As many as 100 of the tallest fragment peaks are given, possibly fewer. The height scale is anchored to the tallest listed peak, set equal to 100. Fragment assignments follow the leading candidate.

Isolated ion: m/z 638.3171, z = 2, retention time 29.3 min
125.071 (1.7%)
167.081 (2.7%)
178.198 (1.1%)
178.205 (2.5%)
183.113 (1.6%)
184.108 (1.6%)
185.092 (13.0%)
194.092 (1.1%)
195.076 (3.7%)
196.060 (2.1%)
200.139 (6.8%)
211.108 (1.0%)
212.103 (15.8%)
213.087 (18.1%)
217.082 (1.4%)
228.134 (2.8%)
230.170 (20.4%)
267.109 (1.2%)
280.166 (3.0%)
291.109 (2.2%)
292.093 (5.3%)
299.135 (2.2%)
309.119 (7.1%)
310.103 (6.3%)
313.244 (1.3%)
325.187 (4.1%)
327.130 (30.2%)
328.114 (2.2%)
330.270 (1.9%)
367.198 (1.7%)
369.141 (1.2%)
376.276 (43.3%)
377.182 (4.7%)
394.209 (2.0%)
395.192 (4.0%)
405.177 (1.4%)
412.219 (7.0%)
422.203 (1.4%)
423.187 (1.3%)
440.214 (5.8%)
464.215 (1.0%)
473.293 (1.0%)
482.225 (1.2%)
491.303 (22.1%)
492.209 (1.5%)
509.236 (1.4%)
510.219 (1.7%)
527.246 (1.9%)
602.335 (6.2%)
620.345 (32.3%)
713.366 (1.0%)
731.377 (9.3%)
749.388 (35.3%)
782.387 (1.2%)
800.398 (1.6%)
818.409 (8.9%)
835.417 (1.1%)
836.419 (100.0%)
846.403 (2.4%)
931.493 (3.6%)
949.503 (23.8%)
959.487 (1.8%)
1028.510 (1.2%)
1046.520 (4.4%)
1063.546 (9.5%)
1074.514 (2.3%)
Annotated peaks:
  184.108 int PN-CO
  185.092 a(2)
  195.076 b(2)-H2O
  200.139 int NL-CO
  212.103 int PN
  213.087 b(2)
  217.082 int SE
  228.134 int NL
  230.170 intact tag
  299.135 a(3)
  309.119 b(3)-H2O
  310.103 b(3)-NH3
  325.187 int PNL
  327.130 b(3)
  376.276 y(1)
  412.219 a(4)
  422.203 b(4)-H2O
  423.187 b(4)-NH3
  440.214 b(4)
  473.293 y(2)-H2O
  491.303 y(2)
  509.236 b(5)-H2O
  510.219 b(5)-NH3
  527.246 b(5)
  602.335 y(3)-H2O
  620.345 y(3)
  731.377 y(4)-H2O
  749.388 y(4)
  818.409 y(5)-H2O
  836.419 y(5)
  931.493 y(6)-H2O
  949.503 y(6)
  1046.520 y(7)-NH3
  1063.546 y(7)
Peptide candidates:
1. DPNLSEEDK(+229.16), 0.99
Mods: a TMT 6/10/11-plex tag on K9 | Elemental formula: C50[13C]4H87N12[15N]O22 | Explained intensity: 88% | Cleavages seen: 7 of 8 | Observed mass: 1274.620 Da | Order not shown by the fragments: D1-P2

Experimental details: Species: Mus musculus. Recorded for this sample: run type: fraction series; material: liver; genotype: Hlcs floxed; time: 24 h fasted; tmt mix: eGFP-injected control and iCre-injected Hlcs liver knockout; fraction: 9. Protease used: trypsin. Acquisition: HCD on Orbitrap Fusion Lumos.